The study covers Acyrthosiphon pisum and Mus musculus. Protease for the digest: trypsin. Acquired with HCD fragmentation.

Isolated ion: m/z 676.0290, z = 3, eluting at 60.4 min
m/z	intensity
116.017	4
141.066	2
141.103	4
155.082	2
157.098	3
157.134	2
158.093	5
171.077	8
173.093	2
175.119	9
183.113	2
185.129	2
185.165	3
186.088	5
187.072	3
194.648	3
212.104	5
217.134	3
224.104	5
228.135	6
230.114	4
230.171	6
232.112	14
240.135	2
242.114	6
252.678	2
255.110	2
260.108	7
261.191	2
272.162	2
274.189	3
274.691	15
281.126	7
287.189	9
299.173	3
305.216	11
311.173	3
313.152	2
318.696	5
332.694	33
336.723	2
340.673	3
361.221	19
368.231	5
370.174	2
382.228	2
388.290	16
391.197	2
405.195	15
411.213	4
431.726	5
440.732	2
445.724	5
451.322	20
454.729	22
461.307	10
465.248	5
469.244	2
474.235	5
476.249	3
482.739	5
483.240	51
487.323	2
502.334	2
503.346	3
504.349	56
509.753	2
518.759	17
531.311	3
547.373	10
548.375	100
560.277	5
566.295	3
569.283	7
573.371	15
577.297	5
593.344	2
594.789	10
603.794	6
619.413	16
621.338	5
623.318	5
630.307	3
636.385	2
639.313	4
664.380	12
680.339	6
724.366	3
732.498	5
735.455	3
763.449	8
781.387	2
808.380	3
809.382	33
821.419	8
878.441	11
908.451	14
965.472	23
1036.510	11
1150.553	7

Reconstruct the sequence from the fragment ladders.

Precursor m/z 676.0290 at 3+ works out to 2025.065 Da neutral mass.

y series (read from the C-terminus; start 19.018, water plus a proton):
y1 175.119: +156.101 = R
y2 274.189: +99.070 = V
y3 361.221: +87.032 = S
y4 476.249: +115.028 = D
y5 577.297: +101.048 = T
y6 724.366: +147.069 = F
y7 821.419: +97.053 = P
y8 878.441: +57.022 = G
y9 965.472: +87.031 = S
y10 1036.510: +71.038 = A
y11 1150.553: +114.043 = N
Spacing between the final y ion and MH+: 875.52 = a gap of unknown composition

Starting from a proton (1.007), the b series reads from the N-terminus:
b2 504.349: +503.342 = a gap that may be A + K(+304.21) (this step gives no order)
b3 664.380: +160.031 = C(+57.02)
b4 763.449: +99.069 = V

Between the cleavages of b 763.449 and y 1150.553, by the precursor mass: 113.08 = L/I

Partial sequence: <gap 503.342>C[Carbamidomethyl]VLNASGPFTDSVR. Any L could be I.

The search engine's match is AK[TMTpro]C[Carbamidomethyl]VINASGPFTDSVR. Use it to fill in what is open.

- AK[TMTpro]: calculated 503.339, observed 503.342
Total: 2025.064 Da calculated, 2025.065 Da from the precursor.

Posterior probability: 99%
Peaks accounted for: y1 (175.119), y2 (274.189), y3 (361.221), y4 (476.249), y5 (577.297), y6 (724.366), y7 (821.419), y7^2+ (411.213), y8 (878.441), y9 (965.472), y9^2+ (483.240), y10 (1036.510), y10^2+ (518.759), y11 (1150.553), b2 (504.349), b2^2+ (252.678), b3 (664.380), b3^2+ (332.694), b4 (763.449), b4^2+ (382.228), b7^2+ (531.311), y1-NH3 (158.093), y4-NH3^2+ (230.114), y9-H2O^2+ (474.235), y10-H2O^2+ (509.753), y12-H2O^2+ (623.318), b2-NH3 (487.323), a3 (636.385), a4 (735.455), int SGP-H2O (224.104), int SGP (242.114), int INA (299.173), int ASGP (313.152), whole tag (305.216)